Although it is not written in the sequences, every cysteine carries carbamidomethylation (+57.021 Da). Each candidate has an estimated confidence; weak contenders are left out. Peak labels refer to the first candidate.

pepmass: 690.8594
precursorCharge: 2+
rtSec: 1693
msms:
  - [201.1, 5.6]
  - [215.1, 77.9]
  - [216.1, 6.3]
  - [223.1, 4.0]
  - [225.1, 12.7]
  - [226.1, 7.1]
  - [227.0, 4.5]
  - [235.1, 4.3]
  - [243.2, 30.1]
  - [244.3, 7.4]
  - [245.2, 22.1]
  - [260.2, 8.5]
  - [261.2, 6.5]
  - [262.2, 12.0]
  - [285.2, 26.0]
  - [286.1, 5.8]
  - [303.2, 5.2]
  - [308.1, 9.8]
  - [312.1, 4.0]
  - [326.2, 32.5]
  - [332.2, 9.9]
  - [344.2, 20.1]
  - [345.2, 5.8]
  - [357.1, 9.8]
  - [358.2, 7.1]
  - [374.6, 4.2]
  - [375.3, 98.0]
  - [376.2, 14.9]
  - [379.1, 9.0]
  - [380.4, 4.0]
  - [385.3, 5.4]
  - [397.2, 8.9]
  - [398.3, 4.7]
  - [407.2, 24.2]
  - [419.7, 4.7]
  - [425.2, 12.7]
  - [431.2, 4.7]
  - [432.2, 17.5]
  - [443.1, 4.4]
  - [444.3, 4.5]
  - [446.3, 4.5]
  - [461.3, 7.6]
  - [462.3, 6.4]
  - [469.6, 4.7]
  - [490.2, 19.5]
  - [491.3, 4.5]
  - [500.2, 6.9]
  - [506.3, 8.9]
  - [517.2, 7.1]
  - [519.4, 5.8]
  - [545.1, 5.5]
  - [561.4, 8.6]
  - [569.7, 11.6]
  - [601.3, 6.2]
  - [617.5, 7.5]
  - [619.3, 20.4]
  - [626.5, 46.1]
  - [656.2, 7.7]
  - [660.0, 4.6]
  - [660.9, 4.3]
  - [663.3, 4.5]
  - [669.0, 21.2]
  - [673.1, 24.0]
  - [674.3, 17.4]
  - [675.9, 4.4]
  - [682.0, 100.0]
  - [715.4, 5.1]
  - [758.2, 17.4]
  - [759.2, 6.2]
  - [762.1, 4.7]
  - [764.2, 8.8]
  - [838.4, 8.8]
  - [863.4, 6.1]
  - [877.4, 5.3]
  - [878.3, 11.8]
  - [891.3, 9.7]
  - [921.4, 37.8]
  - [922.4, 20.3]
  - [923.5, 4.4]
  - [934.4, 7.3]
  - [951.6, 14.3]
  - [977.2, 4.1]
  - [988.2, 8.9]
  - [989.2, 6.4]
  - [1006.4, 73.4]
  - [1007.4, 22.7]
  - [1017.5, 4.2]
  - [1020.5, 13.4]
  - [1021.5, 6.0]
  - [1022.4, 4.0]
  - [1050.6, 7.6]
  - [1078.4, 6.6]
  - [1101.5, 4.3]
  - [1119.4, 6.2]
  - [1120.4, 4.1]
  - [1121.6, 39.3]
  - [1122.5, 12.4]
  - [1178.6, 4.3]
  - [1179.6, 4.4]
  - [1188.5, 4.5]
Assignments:
262.2 → y2 +SR
375.3 → y3 +I
490.2 → y4 +D
619.3 → y5 +E
626.5 → y10 2+
243.2 → b2 +EL
344.2 → b3 +T
1006.4 → b8
245.2 → y2-NH3
601.3 → y5-H2O
921.4 → y7-NH3
1020.5 → y8-NH3
1121.6 → y9-NH3
225.1 → b2-H2O
326.2 → b3-H2O
425.2 → b4-H2O
1101.5 → b9-H2O
215.1 → a2
1178.6 → a10
682.0 → precursor-H2O 2+
376.2 → y3 isotope
491.3 → y4 isotope
922.4 → y7-NH3 isotope
1007.4 → b8 isotope
1021.5 → y8-NH3 isotope
1122.5 → y9-NH3 isotope
Best match: ELTVYREDISR [99%]
Modified residues: none | Explained intensity: 57% | Cleavages seen: 7 of 10 | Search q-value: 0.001 | From protein: Plipastatin synthase subunit B (ppsB, P39846) | Order not fixed by the main ion series: V4-R6, S10-R11

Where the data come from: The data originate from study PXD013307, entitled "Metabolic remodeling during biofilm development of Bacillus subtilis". The specimen is from Bacillus subtilis subsp. subtilis NCIB 3610 = ATCC 6051 = DSM 10. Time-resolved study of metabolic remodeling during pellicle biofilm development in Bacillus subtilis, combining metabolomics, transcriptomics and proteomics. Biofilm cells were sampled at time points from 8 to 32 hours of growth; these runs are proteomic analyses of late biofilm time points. Sample details: strain: NCIB 3610; material: pellicle biofilm cells; time: 32 h. Digestion: trypsin. Dissociation method: HCD. The fragment scans are low resolution (about ±0.5 m/z).